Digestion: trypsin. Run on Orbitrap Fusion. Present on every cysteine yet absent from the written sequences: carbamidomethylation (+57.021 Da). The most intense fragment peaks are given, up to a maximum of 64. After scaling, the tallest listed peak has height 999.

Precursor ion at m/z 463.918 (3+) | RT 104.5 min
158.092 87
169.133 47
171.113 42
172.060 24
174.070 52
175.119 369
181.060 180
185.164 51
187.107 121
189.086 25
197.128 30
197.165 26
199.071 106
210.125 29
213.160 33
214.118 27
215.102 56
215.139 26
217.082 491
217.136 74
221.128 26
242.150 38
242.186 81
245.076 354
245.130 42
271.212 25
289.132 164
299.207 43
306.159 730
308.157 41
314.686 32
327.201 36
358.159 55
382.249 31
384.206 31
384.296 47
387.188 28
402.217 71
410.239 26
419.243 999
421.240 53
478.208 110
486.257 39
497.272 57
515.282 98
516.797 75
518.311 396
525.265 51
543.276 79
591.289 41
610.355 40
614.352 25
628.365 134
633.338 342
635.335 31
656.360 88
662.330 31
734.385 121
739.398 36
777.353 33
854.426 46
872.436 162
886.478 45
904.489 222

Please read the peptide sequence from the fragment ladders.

Neutral precursor mass: 1388.732 Da, from m/z 463.918 at charge 3+.

y-ion series, C-terminus onward, starting at 19.018 (water plus a proton):
y1 175.119: +156.101 = R
y2 306.159: +131.040 = M
y3 419.243: +113.084 = L/I
y4 518.311: +99.068 = V
y5 633.338: +115.027 = D
y6 734.385: +101.047 = T
y8 904.489: +170.104 = perhaps A + V, or G + L/I (order unknown)
Between the last y ion and the whole peptide (MH+): 485.25 = a gap, left open

b ions: N-terminus first, starting mass one proton (1.007):
b2 245.076: +244.069 = perhaps D + E, or M(+15.99) + P (order unknown)
b3 358.159: +113.083 = L/I
b4 486.257: +128.098 = K
b5 543.276: +57.019 = G
b6 656.360: +113.084 = L/I
b8 872.436: +216.076 = perhaps D + T, or E + S (order unknown)

From these steps alone: {244.069}LKGLTDVLMR. Each L may be isoleucine.

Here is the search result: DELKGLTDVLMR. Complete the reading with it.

DE weighs 244.070, for the gap of 244.069.
Calculated mass 1388.733 Da; observed 1388.732 Da.

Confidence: 0.99
Marked peaks:
y1-NH3 158.092
internal GL 171.113
y1 175.119
internal VL-CO 185.164
internal DV-CO 187.107
internal LT-H2O 197.128
y3^2 210.125
internal VL 213.160
internal DV 215.102
internal LT 215.139
a2 217.082
internal LM-CO 217.136
internal LK 242.186
b2 245.076
internal LM 245.130
y2-NH3 289.132
internal LKG 299.207
y2 306.159
b3 358.159
internal GLTD 387.188
y3-NH3 402.217
y3 419.243
b4 486.257
a5 515.282
y9^2 516.797
y4 518.311
b5-H2O 525.265
b5 543.276
a6 628.365
y5 633.338
b6 656.360
y6 734.385
b7-H2O 739.398
b8-H2O 854.426
b8 872.436
y8-H2O 886.478
y8 904.489